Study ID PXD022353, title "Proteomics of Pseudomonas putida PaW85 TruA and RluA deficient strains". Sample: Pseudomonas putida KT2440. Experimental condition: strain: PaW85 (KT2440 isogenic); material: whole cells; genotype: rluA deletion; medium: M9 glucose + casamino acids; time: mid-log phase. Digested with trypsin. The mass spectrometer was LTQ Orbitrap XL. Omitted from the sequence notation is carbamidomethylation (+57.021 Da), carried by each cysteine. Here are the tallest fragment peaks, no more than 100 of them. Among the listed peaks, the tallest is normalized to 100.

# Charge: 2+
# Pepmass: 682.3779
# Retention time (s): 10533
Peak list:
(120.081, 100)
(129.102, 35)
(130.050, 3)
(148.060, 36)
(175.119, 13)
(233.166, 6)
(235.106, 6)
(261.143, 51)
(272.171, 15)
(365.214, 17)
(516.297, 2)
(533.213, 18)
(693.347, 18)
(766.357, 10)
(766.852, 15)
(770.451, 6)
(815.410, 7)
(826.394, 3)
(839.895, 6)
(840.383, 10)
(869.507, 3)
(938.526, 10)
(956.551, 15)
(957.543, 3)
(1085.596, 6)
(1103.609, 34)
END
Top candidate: VKSLEGGVVSFIE (confidence 90%)
PTMs: none | Cleavages seen: 5 of 12 | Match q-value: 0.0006 | Protein's organism: Pseudomonas putida | Order taken from the database: V1-V8
Fragment matches: 120.08: immonium F, 130.05: y1-H2O+, 148.06: y1+, 235.11: internal SF, 261.14: y2+, 770.45: b8+, 869.51: b9+, 938.53: b10-H2O+, 956.55: b10+, 1085.60: b11-H2O+, 1103.61: b11+